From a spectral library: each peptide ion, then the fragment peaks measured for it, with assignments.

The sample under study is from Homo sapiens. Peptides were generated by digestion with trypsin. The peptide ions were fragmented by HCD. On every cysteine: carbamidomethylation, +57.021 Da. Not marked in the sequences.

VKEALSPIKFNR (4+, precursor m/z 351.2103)
101.060  35 / 103.055  33 / 120.081  999 F immonium / 127.050  36 / 129.102  631
147.113  36 / 175.119  67 y1 / 183.149  241 / 185.091  32 internal SP / 191.118  37
193.138  78 / 201.123  42 internal LS / 219.149  91 / 226.155  53 / 244.164  111
246.155  81 / 258.825  128 y6 3+ / 286.895  70 / 301.115  34 / 327.918  34
332.936  88 / 357.175  41 / 387.733  302 y6 2+ / 423.574  96 / 429.245  32
429.579  37 / 431.251  172 y7 2+ / 435.253  35 / 436.228  176 y3 / 483.802  77 b9 2+
493.805  36 / 493.944  90 / 549.827  35 / 564.323  299 y4 / 569.334  35
569.825  72 / 578.338  229 / 614.386  80 / 677.402  137 y5 / 742.486  36
Assignment confidence: confident, 99%

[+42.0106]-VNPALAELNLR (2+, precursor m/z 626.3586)
114.091  163 a1 / 129.065  25 / 129.101  24 / 136.075  31 / 141.103  66 internal PA-CO
147.113  25 / 169.097  172 internal PA / 182.045  50 / 182.127  26 / 183.112  27
189.087  42 / 197.091  29 / 210.123  52 / 211.108  46 / 212.103  21 internal NP
217.082  25 / 228.133  37 a2 / 238.118  67 b2-H2O / 239.102  57 b2-NH3 / 256.129  227 b2
282.181  40 internal PAL / 353.183  64 b3 / 407.195  23 b4-NH3 / 424.218  67 b4 / 494.790  26
498.796  276 y9 2+ / 515.329  49 y4 / 538.790  36 / 644.373  104 y5 / 715.409  344 y6
828.494  362 y7 / 832.034  21 / 893.472  33 / 899.531  199 y8 / 979.554  29 y9-NH3
988.566  38 / 996.583  999 y9 / 1034.596  30 / 1110.630  35 y10 / 1121.597  31
Assignment confidence: confident, 99%

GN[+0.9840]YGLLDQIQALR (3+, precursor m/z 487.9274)
120.081  104 / 127.050  282 / 133.086  249 / 136.075  999 Y immonium / 143.117  98 internal GL-CO
171.113  80 internal GL / 175.118  365 y1 / 221.093  83 internal YG / 229.118  102 internal LD / 235.146  99
244.092  238 internal DQ / 288.202  223 y2 / 334.175  100 internal YGL / 336.120  82 b3 / 353.181  59
357.177  66 internal LDQ / 359.238  602 y3 / 375.127  174 b4-H2O / 393.139  86 b4 / 418.993  111
420.216  61 / 455.962  77 / 464.956  371 / 469.288  106 y4-H2O / 470.268  370 y4-NH3
477.242  484 / 478.237  244 / 506.225  86 b5 / 507.974  441 / 576.308  207
589.347  118 / 600.381  562 y5 / 619.306  63 b6 / 660.385  79 / 678.355  78
711.415  64 y6-NH3 / 728.440  221 y6 / 777.426  195 / 843.461  343 y7 / 1228.977  66
Assignment confidence: confident, 99%